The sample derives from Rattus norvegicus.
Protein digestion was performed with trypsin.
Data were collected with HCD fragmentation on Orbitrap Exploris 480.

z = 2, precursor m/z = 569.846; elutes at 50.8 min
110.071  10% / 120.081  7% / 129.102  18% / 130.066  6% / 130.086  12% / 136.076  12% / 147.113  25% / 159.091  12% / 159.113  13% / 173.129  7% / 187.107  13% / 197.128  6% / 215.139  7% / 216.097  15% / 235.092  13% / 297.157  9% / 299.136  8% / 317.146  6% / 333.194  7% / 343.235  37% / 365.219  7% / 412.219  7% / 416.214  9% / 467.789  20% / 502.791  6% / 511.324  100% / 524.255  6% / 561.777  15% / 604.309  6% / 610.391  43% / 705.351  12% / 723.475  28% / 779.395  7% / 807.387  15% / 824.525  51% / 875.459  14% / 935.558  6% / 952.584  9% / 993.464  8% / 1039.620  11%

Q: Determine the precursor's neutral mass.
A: 1137.677 Da, which is the difference m/z − 1.00728 multiplied by 2.

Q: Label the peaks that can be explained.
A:
129.102,y1-H2O
130.086,y1-NH3
147.113,y1
159.113,a2
187.107,b2
197.128,int. VP
215.139,int. TL
216.097,int. SQ
297.157,b3-H2O
299.136,int. SQT-H2O
317.146,int. SQT
343.235,y3
365.219,int. VPAP
416.214,b4
467.789,y9-H2O 2+
511.324,y5
610.391,y6
723.475,y7
824.525,y8
935.558,y9-NH3
952.584,y9
1039.620,y10

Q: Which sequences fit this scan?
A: VSQTLVPAPVK 0.99